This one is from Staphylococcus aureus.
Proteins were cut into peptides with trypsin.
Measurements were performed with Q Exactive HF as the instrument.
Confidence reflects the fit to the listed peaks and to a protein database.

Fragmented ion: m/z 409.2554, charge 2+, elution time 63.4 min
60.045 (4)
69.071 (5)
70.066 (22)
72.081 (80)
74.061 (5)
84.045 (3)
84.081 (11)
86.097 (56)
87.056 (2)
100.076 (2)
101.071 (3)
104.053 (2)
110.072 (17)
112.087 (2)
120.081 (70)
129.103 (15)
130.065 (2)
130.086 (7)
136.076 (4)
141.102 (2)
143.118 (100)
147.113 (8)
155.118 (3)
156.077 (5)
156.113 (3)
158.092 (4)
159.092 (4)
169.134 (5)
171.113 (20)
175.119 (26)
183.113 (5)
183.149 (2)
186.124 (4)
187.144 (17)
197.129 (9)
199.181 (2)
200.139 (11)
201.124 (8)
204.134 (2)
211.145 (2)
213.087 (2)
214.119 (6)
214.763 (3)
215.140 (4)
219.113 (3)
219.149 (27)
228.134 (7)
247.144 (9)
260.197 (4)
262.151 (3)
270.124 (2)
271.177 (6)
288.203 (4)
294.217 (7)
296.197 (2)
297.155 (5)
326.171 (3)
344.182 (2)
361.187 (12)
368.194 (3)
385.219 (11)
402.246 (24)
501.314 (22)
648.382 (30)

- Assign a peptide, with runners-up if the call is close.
  TLETLIK
P(correct): 85%

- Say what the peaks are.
  y1 147.113; y2 260.197; b2 215.140; b3 344.182; y1-18 129.103; y1-17 130.086; b2-18 197.129; b3-18 326.171; a1 74.061; a2 187.144; imm. E-18 84.045; imm. K-17 84.081; imm. L/I 86.097

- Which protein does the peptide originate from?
  Acyl-CoA dehydrogenase (BN1321_50038, A0A0U1MXE0), residues 4 to 10 (other genes whose proteins hold it: 24).